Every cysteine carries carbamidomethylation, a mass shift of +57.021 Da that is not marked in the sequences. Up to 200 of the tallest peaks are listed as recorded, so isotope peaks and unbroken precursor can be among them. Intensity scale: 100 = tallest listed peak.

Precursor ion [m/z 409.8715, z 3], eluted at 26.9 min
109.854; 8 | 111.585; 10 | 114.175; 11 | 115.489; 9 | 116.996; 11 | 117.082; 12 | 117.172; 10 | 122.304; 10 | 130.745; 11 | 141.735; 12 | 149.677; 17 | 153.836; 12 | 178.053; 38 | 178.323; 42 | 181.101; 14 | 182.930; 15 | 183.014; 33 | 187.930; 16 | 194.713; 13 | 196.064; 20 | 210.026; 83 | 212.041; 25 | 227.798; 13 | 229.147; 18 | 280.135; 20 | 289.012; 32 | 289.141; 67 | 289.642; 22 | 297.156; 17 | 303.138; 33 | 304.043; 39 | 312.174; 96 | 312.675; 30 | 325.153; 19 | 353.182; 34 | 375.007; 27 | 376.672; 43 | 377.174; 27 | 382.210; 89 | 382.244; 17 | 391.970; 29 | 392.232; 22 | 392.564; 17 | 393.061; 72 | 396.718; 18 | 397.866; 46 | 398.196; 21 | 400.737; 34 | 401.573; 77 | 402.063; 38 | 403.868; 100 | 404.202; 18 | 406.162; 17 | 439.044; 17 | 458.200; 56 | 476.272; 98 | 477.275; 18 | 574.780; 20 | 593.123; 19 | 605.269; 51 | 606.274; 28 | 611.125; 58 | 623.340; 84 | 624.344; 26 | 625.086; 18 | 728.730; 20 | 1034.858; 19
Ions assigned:
y(4): 476.27
y(5) +F: 623.34
y(5)^2: 312.17
b(4): 458.20
b(5) +F: 605.27
b(5)^2: 303.14
b(6)^2 +F: 376.67
prec-18^3: 403.87
y(5)^2 isotope: 312.68
b(6)^2 isotope: 377.17
prec-18^3 isotope: 404.20
y(4) isotope: 477.28
b(5) isotope: 606.27
y(5) isotope: 624.34
Assignment: REDGFFSLEK (confidence 0.85)
PTMs: none; Chemical formula: C55H82N14O18; Error: -0.4 ppm; Bonds covered: 3 of 9; Precursor neutral mass: 1226.593 Da; Order taken from the database: R1-G4, S7-K10

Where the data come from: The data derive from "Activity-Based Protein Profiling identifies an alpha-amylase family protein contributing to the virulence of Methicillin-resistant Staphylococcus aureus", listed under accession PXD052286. Sample from Staphylococcus aureus. Sample conditions: strain: USA300 JE2; material: cells; medium: tryptic soy agar with 100 mM MgCl2; time: 24 h growth; extract: streptavidin enrichment of probe-labelled proteins. Protein cleavage by trypsin. MS/MS on LTQ Orbitrap, fragmentation by CID.